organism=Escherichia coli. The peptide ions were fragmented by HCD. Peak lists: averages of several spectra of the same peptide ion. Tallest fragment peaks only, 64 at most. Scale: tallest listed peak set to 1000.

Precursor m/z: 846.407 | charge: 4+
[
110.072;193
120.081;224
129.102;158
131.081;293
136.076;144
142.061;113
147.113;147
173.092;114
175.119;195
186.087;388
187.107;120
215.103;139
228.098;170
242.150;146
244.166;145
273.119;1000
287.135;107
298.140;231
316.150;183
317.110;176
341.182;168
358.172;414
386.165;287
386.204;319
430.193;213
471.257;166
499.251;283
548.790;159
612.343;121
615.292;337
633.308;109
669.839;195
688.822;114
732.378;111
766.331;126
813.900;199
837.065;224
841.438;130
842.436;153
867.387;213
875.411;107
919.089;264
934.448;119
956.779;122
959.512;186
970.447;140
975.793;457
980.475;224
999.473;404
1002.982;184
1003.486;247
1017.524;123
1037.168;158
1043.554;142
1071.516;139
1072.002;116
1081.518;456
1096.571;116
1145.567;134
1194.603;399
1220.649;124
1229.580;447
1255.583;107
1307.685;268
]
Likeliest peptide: TNLA[Trimethyl]GLM[Oxidation]DGYFHHEASIEGGQHLNVNVMNR, 90%
Mods: trimethylation on A4 and oxidation on M7
Formula: C145H224N44O46S2
Monoisotopic mass: 3381.5983 Da
Intensity explained: 20%
Protein match: Formate acetyltransferase 1 (pflB, P09373)
Protein positions: 684-713
Stretches of unproven order: T1-M7, G9-F11, E14-E18, G19-Q21, L23-N24, N26-N29
Ions assigned:
| m/z | ion |
|---|---|
| 175.119 | y1 |
| 633.308 | y5 |
| 732.378 | y6 |
| 959.512 | y8 |
| 1096.571 | y9 |
| 548.790 | y9²⁺ |
| 669.839 | y12²⁺ |
| 934.448 | y17²⁺ |
| 1002.982 | y18²⁺ |
| 1071.516 | y19²⁺ |
| 837.065 | y22³⁺ |
| 875.411 | y23³⁺ |
| 110.072 | Imm-H |
| 120.081 | Imm-F |
| 136.076 | Imm-Y |
| 1003.486 | y18²⁺ isotope |
| 1072.002 | y19²⁺ isotope |